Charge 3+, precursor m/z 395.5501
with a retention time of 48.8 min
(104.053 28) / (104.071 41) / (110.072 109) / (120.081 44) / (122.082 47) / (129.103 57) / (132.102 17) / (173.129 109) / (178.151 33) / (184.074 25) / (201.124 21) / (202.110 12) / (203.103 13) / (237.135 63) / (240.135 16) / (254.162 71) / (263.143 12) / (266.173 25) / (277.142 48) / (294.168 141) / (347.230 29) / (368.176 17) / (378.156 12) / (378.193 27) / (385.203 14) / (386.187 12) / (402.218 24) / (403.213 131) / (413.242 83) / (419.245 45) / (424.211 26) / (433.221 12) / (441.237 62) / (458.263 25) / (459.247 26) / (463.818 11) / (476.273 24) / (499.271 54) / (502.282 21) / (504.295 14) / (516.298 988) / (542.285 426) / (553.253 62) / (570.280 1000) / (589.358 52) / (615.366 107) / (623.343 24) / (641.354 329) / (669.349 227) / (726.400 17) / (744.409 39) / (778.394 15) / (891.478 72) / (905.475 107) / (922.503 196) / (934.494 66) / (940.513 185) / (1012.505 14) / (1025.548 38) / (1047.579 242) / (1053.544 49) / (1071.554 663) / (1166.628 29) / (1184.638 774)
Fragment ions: y1 +L = 132.102 | y2 +M = 263.143 | y3 +R = 419.245 | y4 +P = 516.298 | y5 +V = 615.366 | y6 +E = 744.409 | y7 +F = 891.478 | y8 +R = 1047.579 | b2 +HR = 294.168 | b3 +F = 441.237 | b4 +E = 570.280 | b5 +V = 669.349 | b7 +PR = 922.503 | b8 +M = 1053.544 | y3-NH3 = 402.218 | y4-NH3 = 499.271 | y6-H2O = 726.400 | b2-NH3 = 277.142 | b3-NH3 = 424.211 | b4-NH3 = 553.253 | b7-NH3 = 905.475 | a2 = 266.173 | a3 = 413.242 | a4 = 542.285 | a5 = 641.354 | a8 = 1025.548 | prec = 1184.638 | int PR = 254.162 | int PRM = 385.203 | int RFE = 433.221 | imm. M = 104.053 | imm. H = 110.072 | imm. F = 120.081
Match: HRFEVPRML
P(correct): 0.99
Modifications: none
Formula: C53H85N17O12S
Mass error: +0.0 ppm
Share of listed intensity explained: 75%
Bond coverage: 8 of 8
Species: Homo sapiens
Neutral mass: 1183.628 Da
Residues whose order the peaks leave open: none

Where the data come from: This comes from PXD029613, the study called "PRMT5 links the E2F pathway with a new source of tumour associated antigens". The material is from Homo sapiens. Recorded for this sample: strain: HCT116; material: colon cancer cells. Digestion protocol: none (no protease). Instrument: Orbitrap Fusion Lumos.